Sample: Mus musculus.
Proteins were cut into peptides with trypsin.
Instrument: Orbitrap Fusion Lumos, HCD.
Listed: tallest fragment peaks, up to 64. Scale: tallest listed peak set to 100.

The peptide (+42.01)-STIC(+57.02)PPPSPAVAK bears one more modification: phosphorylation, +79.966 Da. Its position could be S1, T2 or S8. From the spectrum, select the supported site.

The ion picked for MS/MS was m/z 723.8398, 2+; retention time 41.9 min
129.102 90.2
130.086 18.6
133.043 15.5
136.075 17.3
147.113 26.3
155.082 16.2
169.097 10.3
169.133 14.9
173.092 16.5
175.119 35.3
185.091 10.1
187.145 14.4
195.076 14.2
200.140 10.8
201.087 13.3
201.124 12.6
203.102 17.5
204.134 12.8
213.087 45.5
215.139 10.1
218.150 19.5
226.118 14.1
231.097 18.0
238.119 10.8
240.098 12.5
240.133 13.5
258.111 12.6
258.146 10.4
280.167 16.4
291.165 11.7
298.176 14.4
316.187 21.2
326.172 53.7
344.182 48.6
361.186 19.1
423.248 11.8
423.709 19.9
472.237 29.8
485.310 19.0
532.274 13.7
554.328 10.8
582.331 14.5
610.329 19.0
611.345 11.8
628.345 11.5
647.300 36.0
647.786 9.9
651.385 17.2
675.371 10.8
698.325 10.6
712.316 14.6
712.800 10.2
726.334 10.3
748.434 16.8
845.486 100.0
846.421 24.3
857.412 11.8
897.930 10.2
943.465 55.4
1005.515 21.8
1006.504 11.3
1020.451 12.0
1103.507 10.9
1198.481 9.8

The residue carrying it is S8: (+42.01)-STIC(+57.02)PPPS(+79.97)PAVAK. The fragment evidence, b3 at 344.182, y9++ at 472.237 and y9 at 943.465, agrees with S8 but not with T2. For b3 at 344.182, y9++ at 472.237 and y9 at 943.465, S8 gives a match and placement on S1 gives none.

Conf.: confident
Assigned peaks: 845.486 (y9-H3PO4); 129.102 (y1-H2O); 943.465 (y9); 326.172 (b3-H2O); 344.182 (b3); 213.087 (b2-H2O); 472.237 (y9++); 147.113 (y1); 846.421 (y8); 1005.515 (y10-H3PO4); 316.187 (a3); 423.709 (y8++); 218.150 (y2); 610.329 (y12-H3PO4++); 485.310 (y5); 130.086 (y1-NH3); 231.097 (b2); 203.102 (a2); 651.385 (y7-H3PO4); 748.434 (y8-H3PO4); 133.043 (imm. C(cam)); 187.145 (internal TI-CO); 201.124 (y2-NH3); 423.248 (y9-H3PO4++); 1103.507 (y10); 200.140 (y2-H2O); 554.328 (y6-H3PO4); 698.325 (b6); 169.097 (internal PA); 215.139 (internal TI)